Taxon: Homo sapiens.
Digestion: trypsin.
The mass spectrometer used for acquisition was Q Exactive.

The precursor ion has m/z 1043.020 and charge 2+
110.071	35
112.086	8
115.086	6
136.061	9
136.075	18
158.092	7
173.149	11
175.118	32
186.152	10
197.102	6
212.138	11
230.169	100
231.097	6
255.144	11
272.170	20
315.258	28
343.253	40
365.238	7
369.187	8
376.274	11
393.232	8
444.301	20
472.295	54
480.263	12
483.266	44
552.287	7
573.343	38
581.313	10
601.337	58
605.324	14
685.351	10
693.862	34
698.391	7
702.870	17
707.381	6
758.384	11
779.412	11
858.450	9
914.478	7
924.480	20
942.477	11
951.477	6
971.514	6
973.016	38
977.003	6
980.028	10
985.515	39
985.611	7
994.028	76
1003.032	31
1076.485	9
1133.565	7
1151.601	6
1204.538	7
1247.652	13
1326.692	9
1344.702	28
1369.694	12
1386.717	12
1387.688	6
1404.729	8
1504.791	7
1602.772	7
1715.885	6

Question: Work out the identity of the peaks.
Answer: y1 +R 175.118; y2 +P 272.170; y4 +PN 483.266; b1 +(tmt)-L 343.253; b2 +E 472.295; b3 +E 601.337; b4 +P 698.391; b6 +PE 924.480; b8 +LN 1151.601; b11 +RQS(ph) 1602.772; y1-NH3 158.092; y2-NH3 255.144; y3-NH3 369.187; y5-H3PO4 552.287; y12-H3PO4 1386.717; y12-H3PO4++ 693.862; y13-H3PO4++ 758.384; b11-H3PO4 1504.791; b13-H3PO4 1715.885; b13-H3PO4++ 858.450; a1 315.258; a2 444.301; a3 573.343; precursor-H3PO4++ 994.028; PPELNR internal 707.381; Imm-R-NH3 112.086; tag ion 230.169

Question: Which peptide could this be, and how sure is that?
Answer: (tmt)-LEEPPELNRQS(ph)PNPR (secure, 99%)

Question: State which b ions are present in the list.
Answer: b1, b2, b3, b4, b6, b8 and b11.

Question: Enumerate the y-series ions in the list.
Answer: y1, y2 and y4.

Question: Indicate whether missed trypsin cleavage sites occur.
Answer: 1, namely after R9.